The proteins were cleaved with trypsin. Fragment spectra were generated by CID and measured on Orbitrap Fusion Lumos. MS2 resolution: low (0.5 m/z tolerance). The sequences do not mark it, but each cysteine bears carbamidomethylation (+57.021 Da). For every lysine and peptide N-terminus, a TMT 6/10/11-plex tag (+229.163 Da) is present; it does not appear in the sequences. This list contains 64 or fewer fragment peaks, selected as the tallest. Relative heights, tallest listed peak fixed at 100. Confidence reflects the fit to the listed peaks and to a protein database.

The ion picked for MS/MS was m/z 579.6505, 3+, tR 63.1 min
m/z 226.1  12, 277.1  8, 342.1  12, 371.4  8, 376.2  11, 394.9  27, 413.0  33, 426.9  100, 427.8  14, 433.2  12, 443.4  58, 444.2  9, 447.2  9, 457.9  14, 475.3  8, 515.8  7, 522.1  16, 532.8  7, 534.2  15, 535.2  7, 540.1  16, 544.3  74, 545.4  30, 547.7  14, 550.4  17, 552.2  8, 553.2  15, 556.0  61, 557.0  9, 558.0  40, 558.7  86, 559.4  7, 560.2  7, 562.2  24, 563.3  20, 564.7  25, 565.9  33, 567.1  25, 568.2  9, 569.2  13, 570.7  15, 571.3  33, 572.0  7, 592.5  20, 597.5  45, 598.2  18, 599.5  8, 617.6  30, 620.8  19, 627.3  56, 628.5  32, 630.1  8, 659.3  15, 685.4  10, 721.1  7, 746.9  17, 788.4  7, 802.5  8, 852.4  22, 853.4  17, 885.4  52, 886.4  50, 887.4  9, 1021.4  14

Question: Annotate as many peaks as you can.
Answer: 376.2 (y1+); 447.2 (y2+); 544.3 (y3+); 659.3 (y4+); 788.4 (y5+); 394.9 (y5++); 885.4 (y6+); 443.4 (y6++); 556.0 (y8++); 627.3 (b3+); 852.4 (b5+); 426.9 (b5++); 475.3 (b6++); 540.1 (b7++); 597.5 (b8++); 545.4 (y3+ isotope)

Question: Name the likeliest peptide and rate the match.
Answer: LM[+15.9949]HPQPEDPAK (confidence 99%)